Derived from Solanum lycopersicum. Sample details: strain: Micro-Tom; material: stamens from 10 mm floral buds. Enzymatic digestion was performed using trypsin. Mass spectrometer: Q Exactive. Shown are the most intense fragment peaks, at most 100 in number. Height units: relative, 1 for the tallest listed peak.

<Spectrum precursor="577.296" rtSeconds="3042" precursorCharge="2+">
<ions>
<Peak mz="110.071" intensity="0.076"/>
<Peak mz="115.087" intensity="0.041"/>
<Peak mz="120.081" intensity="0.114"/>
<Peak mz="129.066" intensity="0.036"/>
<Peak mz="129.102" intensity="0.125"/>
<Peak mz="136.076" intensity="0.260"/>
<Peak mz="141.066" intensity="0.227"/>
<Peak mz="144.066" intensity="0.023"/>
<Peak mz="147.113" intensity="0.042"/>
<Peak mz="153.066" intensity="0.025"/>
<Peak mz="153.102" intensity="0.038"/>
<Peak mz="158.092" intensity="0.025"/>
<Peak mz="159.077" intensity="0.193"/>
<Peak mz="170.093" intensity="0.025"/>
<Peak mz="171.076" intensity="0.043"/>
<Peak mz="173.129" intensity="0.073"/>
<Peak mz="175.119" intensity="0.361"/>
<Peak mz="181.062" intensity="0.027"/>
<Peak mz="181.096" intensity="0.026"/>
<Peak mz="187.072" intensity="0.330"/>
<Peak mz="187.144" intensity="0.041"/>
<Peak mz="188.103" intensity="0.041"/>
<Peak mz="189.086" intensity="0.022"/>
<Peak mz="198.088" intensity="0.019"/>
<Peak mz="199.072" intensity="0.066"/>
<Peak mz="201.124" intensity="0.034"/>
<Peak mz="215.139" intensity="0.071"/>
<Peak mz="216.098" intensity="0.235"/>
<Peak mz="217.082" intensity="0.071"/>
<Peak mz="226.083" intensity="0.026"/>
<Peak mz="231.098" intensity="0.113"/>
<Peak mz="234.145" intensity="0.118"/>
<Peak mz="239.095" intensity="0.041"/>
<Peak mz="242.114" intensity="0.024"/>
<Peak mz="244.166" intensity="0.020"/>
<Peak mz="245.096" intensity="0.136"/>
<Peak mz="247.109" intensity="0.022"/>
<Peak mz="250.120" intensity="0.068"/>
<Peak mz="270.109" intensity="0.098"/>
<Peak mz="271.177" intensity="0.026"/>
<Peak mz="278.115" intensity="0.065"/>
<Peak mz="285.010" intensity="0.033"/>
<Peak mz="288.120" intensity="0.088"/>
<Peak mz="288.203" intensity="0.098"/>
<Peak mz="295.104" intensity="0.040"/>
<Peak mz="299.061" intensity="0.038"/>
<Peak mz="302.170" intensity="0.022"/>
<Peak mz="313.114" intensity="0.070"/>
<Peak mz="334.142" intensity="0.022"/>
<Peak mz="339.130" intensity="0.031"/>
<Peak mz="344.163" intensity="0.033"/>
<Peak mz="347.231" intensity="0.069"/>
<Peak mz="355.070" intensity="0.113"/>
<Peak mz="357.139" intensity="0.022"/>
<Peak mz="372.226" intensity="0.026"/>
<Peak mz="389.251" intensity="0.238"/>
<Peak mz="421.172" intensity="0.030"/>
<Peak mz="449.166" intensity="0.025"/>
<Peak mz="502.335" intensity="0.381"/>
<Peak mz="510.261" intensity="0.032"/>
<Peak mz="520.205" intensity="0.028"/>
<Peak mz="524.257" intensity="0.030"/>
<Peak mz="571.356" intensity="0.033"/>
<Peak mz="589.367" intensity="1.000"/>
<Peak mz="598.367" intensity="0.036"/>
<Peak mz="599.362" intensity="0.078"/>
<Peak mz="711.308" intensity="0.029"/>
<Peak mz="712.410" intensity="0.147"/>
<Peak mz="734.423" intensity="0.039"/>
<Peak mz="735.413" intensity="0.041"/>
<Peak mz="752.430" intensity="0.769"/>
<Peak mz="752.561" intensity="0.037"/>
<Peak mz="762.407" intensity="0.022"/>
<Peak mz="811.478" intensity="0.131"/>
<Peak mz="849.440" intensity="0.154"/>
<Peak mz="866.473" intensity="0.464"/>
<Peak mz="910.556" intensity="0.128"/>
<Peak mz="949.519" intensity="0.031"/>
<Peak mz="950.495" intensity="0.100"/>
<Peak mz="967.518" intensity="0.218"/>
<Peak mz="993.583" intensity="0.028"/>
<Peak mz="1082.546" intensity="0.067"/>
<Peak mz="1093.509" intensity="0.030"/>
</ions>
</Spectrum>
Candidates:
1. ADTNYSLTIR	0.99
Formula: C49H80N14O18
Monoisotopic mass: 1152.5775 Da
Explained intensity: 68%
Cleavages seen: 9 of 9
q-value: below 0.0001
What each peak is: 589.37 y_5 | 752.43 y_6 | 866.47 y_7 | 502.34 y_4 | 175.12 y_1 | 187.07 b_2 | 136.08 immonium Y | 389.25 y_3 | 216.10 internal TN | 967.52 y_8 | 159.08 a_2 | 849.44 y_7-17 | 950.50 y_8-17 | 288.20 y_2 | 270.11 b_3-18 | 288.12 b_3 | 173.13 internal SL-28 | 217.08 internal DT | 215.14 internal LT | 250.12 internal NY-28 | 1082.55 y_9 | 199.07 internal DT-18 | 278.12 internal NY | 188.10 internal TN-28 | 187.14 internal LT-28 | 734.42 y_6-18 | 201.12 internal SL | 571.36 y_5-18 | 949.52 y_8-18 | 271.18 y_2-17 | 372.23 y_3-17 | 158.09 y_1-17 | 302.17 internal SLT | 189.09 internal DT-28 | 198.09 internal TN-18